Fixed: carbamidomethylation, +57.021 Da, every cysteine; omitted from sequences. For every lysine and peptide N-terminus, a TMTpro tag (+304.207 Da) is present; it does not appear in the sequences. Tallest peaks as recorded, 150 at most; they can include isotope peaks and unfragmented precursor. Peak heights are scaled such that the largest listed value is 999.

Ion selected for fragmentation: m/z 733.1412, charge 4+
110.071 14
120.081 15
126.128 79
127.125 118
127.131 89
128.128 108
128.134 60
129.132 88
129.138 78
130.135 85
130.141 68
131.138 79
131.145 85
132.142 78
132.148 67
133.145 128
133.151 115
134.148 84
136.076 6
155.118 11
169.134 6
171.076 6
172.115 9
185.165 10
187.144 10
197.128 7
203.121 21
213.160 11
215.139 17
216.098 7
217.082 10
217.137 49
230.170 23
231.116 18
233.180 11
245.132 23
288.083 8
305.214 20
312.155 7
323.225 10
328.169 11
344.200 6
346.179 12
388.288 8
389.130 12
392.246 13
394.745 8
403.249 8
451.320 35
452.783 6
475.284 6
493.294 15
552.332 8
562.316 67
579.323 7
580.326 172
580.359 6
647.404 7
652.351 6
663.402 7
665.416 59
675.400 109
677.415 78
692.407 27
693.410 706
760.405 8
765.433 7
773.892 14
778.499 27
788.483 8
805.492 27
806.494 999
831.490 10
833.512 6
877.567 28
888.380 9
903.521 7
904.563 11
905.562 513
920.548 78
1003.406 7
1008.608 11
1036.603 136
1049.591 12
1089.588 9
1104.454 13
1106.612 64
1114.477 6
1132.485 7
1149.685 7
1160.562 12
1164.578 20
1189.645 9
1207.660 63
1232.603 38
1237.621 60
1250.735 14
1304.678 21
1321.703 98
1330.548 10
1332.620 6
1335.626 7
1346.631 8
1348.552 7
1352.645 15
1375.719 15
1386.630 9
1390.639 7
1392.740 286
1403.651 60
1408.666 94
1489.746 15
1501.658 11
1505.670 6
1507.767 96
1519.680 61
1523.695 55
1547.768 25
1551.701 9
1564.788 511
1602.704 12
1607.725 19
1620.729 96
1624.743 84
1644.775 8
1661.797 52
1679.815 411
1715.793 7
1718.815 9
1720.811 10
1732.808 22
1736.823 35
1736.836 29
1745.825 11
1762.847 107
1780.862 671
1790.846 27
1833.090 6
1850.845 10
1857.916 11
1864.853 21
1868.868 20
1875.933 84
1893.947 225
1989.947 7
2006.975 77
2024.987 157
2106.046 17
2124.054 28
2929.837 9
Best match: STSILVMLTDGDANTGESRPEK
Match confidence: firm
Runners-up: none
Theoretical neutral mass: 2928.5359 Da; Explained intensity: 86%; From protein: Inter-alpha-trypsin inhibitor heavy chain H3 (Itih3, Q63416); Residues: 386-407; Protein's organism: Rattus norvegicus; Residues the ladder does not order: none
Assignments:
mz,ion
806.494,b_5
693.410,b_4
1780.862,y_14
905.562,b_6
1564.788,y_12
1679.815,y_13
1392.740,y_10
1893.947,y_15
580.326,b_3
2024.987,y_16
1036.603,b_7
133.145,reporter
127.125,reporter
133.151,reporter
675.400,b_4-H2O
128.128,reporter
1762.847,y_14-H2O
1321.703,y_9
1507.767,y_11
127.131,reporter
129.132,reporter
131.145,reporter
130.135,reporter
1875.933,y_15-H2O
134.148,reporter
126.128,reporter
131.138,reporter
132.142,reporter
920.548,y_5
129.138,reporter
677.415,y_3
2006.975,y_16-H2O
130.141,reporter
132.148,reporter
562.316,b_3-H2O
1106.612,y_7
1207.660,y_8
128.134,reporter
665.416,a_4
1661.797,y_13-H2O
217.137,internal-ML-CO
451.320,y_1
2124.054,y_17
877.567,a_6
778.499,a_5
1547.768,y_12-NH3
245.132,internal-ML
203.121,internal-VM-CO
1304.678,y_9-NH3
305.214,intact tag
231.116,internal-VM
215.139,internal-LT
2106.046,y_17-H2O
493.294,b_2
1375.719,y_10-NH3
1489.746,y_11-H2O
1250.735,b_9
773.892,y_12-H2O^2
392.246,b_1
1049.591,y_6
389.130,internal-TDGD
346.179,internal-MLT
213.160,internal-LV
1008.608,a_7
328.169,internal-MLT-H2O
217.082,internal-TD
187.144,internal-LT-CO
185.165,internal-LV-CO
1189.645,y_8-H2O
1089.588,y_7-NH3
788.483,b_5-H2O
552.332,a_3
288.083,internal-DGD
1149.685,b_8
903.521,y_5-NH3
197.128,internal-LT-H2O
216.098,internal-NT
344.200,internal-LVM
580.359,y_2
475.284,b_2-H2O
652.351,y_9-H2O^2
833.512,y_4

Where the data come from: The material is from Rattus norvegicus. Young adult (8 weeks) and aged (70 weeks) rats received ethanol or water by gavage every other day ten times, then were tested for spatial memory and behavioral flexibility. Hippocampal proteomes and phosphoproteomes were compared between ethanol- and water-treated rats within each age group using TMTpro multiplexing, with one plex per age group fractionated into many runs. Sample details: material: hippocampus; time: young adult (8 weeks old at start); tmt mix: ethanol gavage and water gavage rats; fraction: 5. Proteins were cut into peptides with trypsin. MS/MS acquired on Q Exactive HF.